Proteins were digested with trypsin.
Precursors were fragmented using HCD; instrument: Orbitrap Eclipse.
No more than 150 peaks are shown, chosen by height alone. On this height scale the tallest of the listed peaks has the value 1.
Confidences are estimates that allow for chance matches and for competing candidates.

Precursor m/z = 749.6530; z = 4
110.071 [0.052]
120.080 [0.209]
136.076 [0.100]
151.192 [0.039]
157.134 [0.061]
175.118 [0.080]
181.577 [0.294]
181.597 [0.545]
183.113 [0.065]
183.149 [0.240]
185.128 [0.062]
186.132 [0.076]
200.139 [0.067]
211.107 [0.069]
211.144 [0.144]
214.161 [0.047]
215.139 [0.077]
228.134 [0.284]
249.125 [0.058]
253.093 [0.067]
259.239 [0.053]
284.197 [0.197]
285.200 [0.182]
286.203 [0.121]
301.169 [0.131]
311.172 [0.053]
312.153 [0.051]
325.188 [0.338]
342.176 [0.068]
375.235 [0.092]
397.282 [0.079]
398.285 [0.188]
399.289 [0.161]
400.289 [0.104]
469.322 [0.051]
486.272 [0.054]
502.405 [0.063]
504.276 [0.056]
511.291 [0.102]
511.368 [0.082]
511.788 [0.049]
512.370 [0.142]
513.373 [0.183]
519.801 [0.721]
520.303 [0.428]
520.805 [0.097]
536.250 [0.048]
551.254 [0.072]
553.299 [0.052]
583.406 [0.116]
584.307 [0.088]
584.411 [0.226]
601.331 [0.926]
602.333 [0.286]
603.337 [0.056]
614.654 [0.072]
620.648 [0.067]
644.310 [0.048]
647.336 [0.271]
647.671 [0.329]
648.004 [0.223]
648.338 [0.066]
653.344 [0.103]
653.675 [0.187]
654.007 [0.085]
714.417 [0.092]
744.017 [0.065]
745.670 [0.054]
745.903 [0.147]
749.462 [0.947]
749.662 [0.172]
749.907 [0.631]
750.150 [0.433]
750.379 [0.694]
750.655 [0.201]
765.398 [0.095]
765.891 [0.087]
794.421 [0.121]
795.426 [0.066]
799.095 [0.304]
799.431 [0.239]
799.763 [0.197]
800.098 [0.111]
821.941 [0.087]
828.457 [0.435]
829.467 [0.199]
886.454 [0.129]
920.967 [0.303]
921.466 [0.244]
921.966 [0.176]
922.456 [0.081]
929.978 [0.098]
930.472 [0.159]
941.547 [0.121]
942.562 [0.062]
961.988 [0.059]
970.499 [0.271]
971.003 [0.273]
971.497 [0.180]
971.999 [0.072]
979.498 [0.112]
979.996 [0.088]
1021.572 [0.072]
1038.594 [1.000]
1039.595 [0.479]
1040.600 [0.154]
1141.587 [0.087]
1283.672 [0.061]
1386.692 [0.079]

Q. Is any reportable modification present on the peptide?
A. The answer is no.

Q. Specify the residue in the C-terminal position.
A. R, arginine.

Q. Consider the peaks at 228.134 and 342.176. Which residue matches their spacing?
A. The two peaks differ by 114.042; this matches asparagine (N), residue mass 114.043.

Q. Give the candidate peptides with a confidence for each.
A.
  LNNLTFLYLDHNALESVPLNLPESLR 0.99

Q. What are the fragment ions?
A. 110.071 = immonium H, 120.080 = immonium F, 136.076 = immonium Y, 157.134 = int(AL-CO), 175.118 = y1, 183.149 = int(PL-CO), 185.128 = int(AL), 200.139 = a2, 211.107 = b2-NH3, 211.144 = int(PL), 215.139 = int(LT), 228.134 = b2, 249.125 = int(TF), 253.093 = int(DH), 301.169 = y5^2, 325.188 = int(PLN), 342.176 = b3, 375.235 = y3, 486.272 = y4-H2O, 504.276 = y4, 511.291 = y9-NH3^2, 511.788 = y9-NH3^2 iso1, 519.801 = y9^2, 520.303 = y9^2 iso1, 520.805 = y9^2 iso2, 584.307 = y5-NH3, 601.331 = y5, 602.333 = y5 iso1, 603.337 = y5 iso2, 714.417 = y6, 765.398 = b13^2, 821.941 = b14^2, 828.457 = y7, 829.467 = y7 iso1, 886.454 = b15^2, 920.967 = b16-H2O^2, 921.466 = b16-H2O^2 iso1, 921.966 = b16-H2O^2 iso2, 929.978 = b16^2, 930.472 = b16^2 iso1, 941.547 = y8, 970.499 = b17-H2O^2, 971.003 = b17-H2O^2 iso1, 971.497 = b17-H2O^2 iso2, 971.999 = b17-H2O^2 iso3, 979.498 = b17^2, 979.996 = b17^2 iso1, 1021.572 = y9-NH3, 1038.594 = y9, 1039.595 = y9 iso1, 1040.600 = y9 iso2, 1141.587 = b20^2

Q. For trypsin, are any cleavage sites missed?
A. No site was missed.

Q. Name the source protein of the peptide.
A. Mimecan (OGN, P20774), residues 212 to 237.